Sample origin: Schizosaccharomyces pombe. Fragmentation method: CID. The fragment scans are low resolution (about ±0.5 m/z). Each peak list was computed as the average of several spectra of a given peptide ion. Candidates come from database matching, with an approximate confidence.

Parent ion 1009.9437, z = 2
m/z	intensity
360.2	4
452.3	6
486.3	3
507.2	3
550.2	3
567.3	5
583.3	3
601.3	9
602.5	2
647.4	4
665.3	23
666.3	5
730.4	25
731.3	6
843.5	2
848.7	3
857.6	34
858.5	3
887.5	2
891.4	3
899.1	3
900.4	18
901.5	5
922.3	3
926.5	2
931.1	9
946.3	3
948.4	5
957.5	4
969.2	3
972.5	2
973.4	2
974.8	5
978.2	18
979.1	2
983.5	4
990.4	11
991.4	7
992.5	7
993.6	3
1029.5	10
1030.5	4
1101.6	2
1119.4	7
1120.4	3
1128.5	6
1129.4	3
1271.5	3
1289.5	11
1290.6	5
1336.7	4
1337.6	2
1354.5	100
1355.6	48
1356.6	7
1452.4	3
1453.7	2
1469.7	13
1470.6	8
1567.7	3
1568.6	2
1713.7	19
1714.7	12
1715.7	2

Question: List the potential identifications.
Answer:
#1 TGM[+15.9949]PFDPEVEGIYDNYR - 99%

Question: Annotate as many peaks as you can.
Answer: 452.3 (y(3)); 567.3 (y(4)); 647.4 (b(6)-H2O); 665.3 (b(6)); 666.3 (b(6)+i); 730.4 (y(5)); 731.3 (y(5)+i); 843.5 (y(6)); 857.6 (y(14)²⁺); 891.4 (b(8)); 900.4 (y(7)); 901.5 (y(7)+i); 931.1 (y(15)²⁺); 972.5 (b(9)-H2O); 990.4 (b(9)); 991.4 (b(9)+i); 1029.5 (y(8)); 1030.5 (y(8)+i); 1101.6 (b(10)-H2O); 1119.4 (b(10)); 1120.4 (b(10)+i); 1128.5 (y(9)); 1129.4 (y(9)+i); 1271.5 (b(12)-H2O); 1289.5 (b(12)); 1290.6 (b(12)+i); 1336.7 (y(11)-H2O); 1354.5 (y(11)); 1355.6 (y(11)+i); 1469.7 (y(12)); 1470.6 (y(12)+i); 1567.7 (b(14)); 1568.6 (b(14)+i); 1713.7 (y(14)); 1714.7 (y(14)+i)

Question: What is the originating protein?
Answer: T-complex protein 1 subunit zeta (cct6, O94515), residues 483 to 499.

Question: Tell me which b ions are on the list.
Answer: b6, b8, b9, b10, b12 and b14.

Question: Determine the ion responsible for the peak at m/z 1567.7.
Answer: The peak at m/z 1567.7 is b(14): the first 14 residues (TGMPFDPEVEGIYD), charge 1+.

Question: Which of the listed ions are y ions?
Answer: y3, y4, y5, y6, y7, y8, y9, y11, y12, y14 and y15.